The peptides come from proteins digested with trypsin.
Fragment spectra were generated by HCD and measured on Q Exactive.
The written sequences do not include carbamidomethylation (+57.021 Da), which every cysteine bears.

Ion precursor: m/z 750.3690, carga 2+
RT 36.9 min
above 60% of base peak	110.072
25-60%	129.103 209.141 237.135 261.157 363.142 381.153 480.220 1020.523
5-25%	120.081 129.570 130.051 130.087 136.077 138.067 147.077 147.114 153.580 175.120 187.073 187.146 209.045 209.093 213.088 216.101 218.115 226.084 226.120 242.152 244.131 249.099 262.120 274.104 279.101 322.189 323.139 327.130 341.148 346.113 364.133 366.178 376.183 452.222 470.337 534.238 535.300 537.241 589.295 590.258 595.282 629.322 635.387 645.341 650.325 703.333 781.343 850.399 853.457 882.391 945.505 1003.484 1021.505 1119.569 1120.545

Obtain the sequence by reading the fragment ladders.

Precursor m/z 750.3690 at 2+ works out to 1498.723 Da neutral mass.

y ladder, starting at 19.018 for water plus a proton, read from the C-terminus:
y1 147.114: +128.096 = K
y2 261.157: +114.043 = N
y3 376.183: +115.026 = D
y5 589.295: +213.112 = possibly G + R, or N + V
y6 703.333: +114.038 = N
y7 850.399: +147.066 = F
y9 1020.523: +170.124 = possibly A + V, or G + L/I
Intact peptide (MH+) less the final y ion: 479.21 = a stretch that the mass alone does not identify

b ladder as read from the N-terminus, with a proton (1.007) as the base:
b ion 381.153: +380.146 = a stretch that the mass alone does not identify
b ion 480.220: +99.067 = V
b ion 537.241: +57.021 = G
b ion 650.325: +113.084 = L/I

From these steps alone: [380.146 Da]VGLFN[213.112 Da]DNK. Leu and Ile weigh the same, so both are written L.

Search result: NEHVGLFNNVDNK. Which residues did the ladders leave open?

380.146 = NEH (calculated 380.144)
213.112 = NV (calculated 213.111)
Total: 1498.716 Da calculated, 1498.723 Da from the precursor.

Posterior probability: 99%
Fragment assignments:
m/z 110.072: imm. H
m/z 120.081: imm. F
m/z 129.103: y1-H2O
m/z 130.087: y1-NH3
m/z 147.114: y1
m/z 209.141: HV-CO internal
m/z 216.101: a2
m/z 226.084: b2-H2O
m/z 237.135: HV internal
m/z 244.131: y2-NH3
m/z 261.157: y2
m/z 262.120: FN internal
m/z 363.142: b3-H2O
m/z 366.178: EHV internal
m/z 376.183: y3
m/z 381.153: b3
m/z 480.220: b4
m/z 537.241: b5
m/z 589.295: y5
m/z 650.325: b6
m/z 703.333: y6
m/z 850.399: y7
m/z 1003.484: y9-NH3
m/z 1020.523: y9
m/z 1119.569: y10